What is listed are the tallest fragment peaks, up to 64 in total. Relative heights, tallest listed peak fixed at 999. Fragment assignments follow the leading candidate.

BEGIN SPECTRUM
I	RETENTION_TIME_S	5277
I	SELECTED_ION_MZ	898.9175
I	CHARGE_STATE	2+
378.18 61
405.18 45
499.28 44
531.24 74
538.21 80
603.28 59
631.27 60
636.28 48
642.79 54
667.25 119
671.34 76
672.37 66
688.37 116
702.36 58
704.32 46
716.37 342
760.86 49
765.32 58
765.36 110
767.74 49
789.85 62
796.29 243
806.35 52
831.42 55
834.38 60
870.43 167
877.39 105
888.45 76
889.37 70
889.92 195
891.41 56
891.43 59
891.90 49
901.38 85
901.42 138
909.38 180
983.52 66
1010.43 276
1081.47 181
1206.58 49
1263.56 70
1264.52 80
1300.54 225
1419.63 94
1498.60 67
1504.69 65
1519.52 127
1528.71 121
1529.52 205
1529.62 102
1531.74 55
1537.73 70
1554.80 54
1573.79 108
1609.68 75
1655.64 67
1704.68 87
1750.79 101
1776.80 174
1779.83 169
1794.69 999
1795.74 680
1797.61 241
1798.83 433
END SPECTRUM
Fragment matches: y3 (378.18); y4 (538.21); y5 (667.25); y6 (796.29); y7 (909.38); y8 (1010.43); y9 (1081.47); b6 (716.37); b8 (888.45); b12 (1419.63); b8-H2O (870.43); b9-H2O (983.52); a6 (688.37); parent-H2O^2 (889.92)
Ranking:
- LAKE(-18.01)YEATLEEC(+57.02)C(+57.02)AK - 55%
- LAKEYE(-18.01)ATLEEC(+57.02)C(+57.02)AK - 30%
- something unlisted - 15%
Same sequence; the site is what is uncertain.
Protein match: Albumin (ALB, P02769) | Observed mass: 1795.820 Da

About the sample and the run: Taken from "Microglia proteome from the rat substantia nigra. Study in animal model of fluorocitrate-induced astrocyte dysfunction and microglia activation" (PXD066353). Sample species: Rattus norvegicus. FACS-sorted microglia (5000 cells) reduced with TCEP, alkylated with iodoacetamide, trypsin digested by SP3 on magnetic beads; nanoLC C18 60 min gradient; timsTOF Pro 2 DDA-PASEF, positive mode. The sample: material: microglia sorted from substantia nigra; extract: tryptic peptides (SP3). Proteolysis: trypsin. The mass spectrometer was timsTOF Pro 2.